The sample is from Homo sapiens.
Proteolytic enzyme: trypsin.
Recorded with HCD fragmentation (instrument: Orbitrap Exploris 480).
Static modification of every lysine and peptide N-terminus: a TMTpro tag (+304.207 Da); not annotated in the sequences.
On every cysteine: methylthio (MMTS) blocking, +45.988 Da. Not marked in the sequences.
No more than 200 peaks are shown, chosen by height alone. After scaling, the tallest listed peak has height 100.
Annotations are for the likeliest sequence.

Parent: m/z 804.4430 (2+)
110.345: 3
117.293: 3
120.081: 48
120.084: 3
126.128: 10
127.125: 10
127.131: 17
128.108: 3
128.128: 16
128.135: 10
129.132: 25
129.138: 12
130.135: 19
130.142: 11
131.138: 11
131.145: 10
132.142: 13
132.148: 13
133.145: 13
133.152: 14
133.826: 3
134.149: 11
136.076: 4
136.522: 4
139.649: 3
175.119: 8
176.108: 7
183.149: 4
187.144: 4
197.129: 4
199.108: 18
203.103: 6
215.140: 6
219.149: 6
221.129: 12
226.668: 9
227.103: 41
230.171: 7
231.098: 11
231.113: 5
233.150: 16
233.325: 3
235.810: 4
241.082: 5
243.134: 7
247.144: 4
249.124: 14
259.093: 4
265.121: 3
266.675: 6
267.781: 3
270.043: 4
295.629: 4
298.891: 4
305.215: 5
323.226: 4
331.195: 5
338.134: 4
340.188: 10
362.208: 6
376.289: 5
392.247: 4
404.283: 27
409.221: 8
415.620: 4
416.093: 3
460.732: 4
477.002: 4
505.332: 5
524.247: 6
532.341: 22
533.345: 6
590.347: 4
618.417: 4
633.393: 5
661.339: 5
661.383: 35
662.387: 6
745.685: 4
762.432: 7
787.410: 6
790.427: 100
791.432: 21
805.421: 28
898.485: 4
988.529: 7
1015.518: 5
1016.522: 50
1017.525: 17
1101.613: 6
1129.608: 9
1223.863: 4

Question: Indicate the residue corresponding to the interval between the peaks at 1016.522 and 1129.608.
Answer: The gap comes to 113.086. The residue that fits is leucine or isoleucine (L/I), residue mass 113.084.

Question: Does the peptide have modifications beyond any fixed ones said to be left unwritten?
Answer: The answer is no.

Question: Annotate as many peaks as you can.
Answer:
- 233.150: y2 +TL
- 404.283: b1 +V
- 532.341: b2 +Q
- 661.383: b3 +E
- 790.427: b4 +E
- 1016.522: b6 +PE
- 1129.608: b7 +L
- 215.140: y2-H2O
- 362.208: y3-H2O
- 376.289: a1
- 633.393: a3
- 762.432: a4
- 988.529: a6
- 1101.613: a7
- 199.108: internal EP-CO
- 219.149: internal VF-CO
- 221.129: internal FT-CO
- 227.103: internal EP
- 231.098: internal EE-CO
- 231.113: internal FT-H2O
- 241.082: internal EE-H2O
- 243.134: internal EL
- 247.144: internal VF
- 249.124: internal FT
- 259.093: internal EE
- 340.188: internal PEL
- 120.081: imm F
- 305.215: intact tag
- 126.128: reporter ion
- 127.125: reporter ion
- 127.131: reporter ion
- 128.128: reporter ion
- 128.135: reporter ion
- 129.132: reporter ion
- 129.138: reporter ion
- 130.135: reporter ion
- 130.142: reporter ion
- 131.138: reporter ion
- 131.145: reporter ion
- 132.142: reporter ion
- 132.148: reporter ion
- 133.145: reporter ion
- 133.152: reporter ion
- 134.149: reporter ion
- 533.345: b2 isotope
- 662.387: b3 isotope
- 791.432: b4 isotope
- 1017.525: b6 isotope

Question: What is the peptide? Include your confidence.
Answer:
1. VQEEPELVFTL, 99%